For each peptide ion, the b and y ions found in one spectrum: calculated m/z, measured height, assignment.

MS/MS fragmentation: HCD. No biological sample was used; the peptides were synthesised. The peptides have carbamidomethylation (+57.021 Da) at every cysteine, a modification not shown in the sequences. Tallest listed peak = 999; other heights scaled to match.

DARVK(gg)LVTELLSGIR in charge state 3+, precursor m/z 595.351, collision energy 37
175.119 170 y1
187.071 40 b2
273.174 10 y5²⁺
288.203 20 y2
342.693 70 b5²⁺
343.172 110 b3
345.224 190 y3
399.235 90 b6²⁺
432.257 909 y4
442.241 120 b4
448.769 30 b7²⁺
499.293 50 b8²⁺
545.341 999 y5
563.814 60 b9²⁺
620.356 30 b10²⁺
658.425 739 y6
684.379 330 b5
787.467 569 y7
797.463 360 b6
888.515 899 y8
896.531 210 b7
987.583 150 y9
997.579 50 b8
1100.667 40 y10
1126.621 120 b9
1239.706 40 b10

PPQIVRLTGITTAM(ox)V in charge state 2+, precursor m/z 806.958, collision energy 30
195.113 71 b2
265.122 928 y2
323.171 178 b3
336.159 321 y3
436.255 143 b4
437.206 143 y4
535.324 71 b5
538.254 214 y5
538.335 143 b10²⁺
588.859 250 b11²⁺
639.382 464 b12²⁺
674.901 999 b13²⁺
691.425 71 b6
748.419 892 b14²⁺
758.432 250 y14²⁺
804.509 107 b7
905.557 143 b8
962.578 71 b9
1075.662 428 b10
1078.593 71 y10
1176.710 214 b11
1277.758 143 b12
1290.745 107 y12
1348.795 392 b13
1418.804 107 y13
1515.856 107 y14

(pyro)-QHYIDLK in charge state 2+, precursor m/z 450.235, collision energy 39
147.113 320 y1
249.098 999 b2
260.197 260 y2
375.224 70 y3
412.162 350 b3
488.308 20 y4
525.246 30 b4
640.273 80 b5
651.371 20 y5

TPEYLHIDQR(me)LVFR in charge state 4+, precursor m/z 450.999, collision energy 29
175.119 30 y1
199.108 120 b2
399.900 130 y9³⁺
416.761 999 y6²⁺
437.595 40 y10³⁺
474.275 190 y7²⁺
485.237 20 b8²⁺
491.949 110 y11³⁺
530.817 300 y8²⁺
534.340 30 y4
534.963 130 y12³⁺
567.314 360 y13³⁺
599.346 300 y9²⁺
604.298 20 b5
655.888 200 y10²⁺
737.420 250 y11²⁺
801.941 130 y12²⁺
832.515 20 y6

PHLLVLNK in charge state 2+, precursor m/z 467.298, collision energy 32
147.113 240 y1
235.119 999 b2
261.156 180 y2
348.203 100 b3
374.240 100 y3
418.771 370 y7²⁺
461.287 100 b4
473.308 50 y4
560.355 150 b5
586.392 140 y5
673.440 30 b6
699.476 240 y6
836.535 60 y7

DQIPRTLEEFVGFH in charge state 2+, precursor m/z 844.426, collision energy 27
156.077 999 y1
244.093 170 b2
303.145 180 y2
357.177 50 b3
360.167 460 y3
459.235 130 y4
541.777 40 b9²⁺
606.303 110 y5
610.331 20 b5
615.312 90 b10²⁺
664.846 20 b11²⁺
666.341 130 y11²⁺
693.357 100 b12²⁺
722.883 40 y12²⁺
735.346 60 y6
766.891 30 b13²⁺
786.912 539 y13²⁺
824.462 40 b7
864.389 20 y7
953.505 70 b8
1078.520 20 y9
1082.548 130 b9
1229.616 120 b10
1328.684 170 b11
1331.674 50 y11
1385.706 120 b12
1532.774 110 b13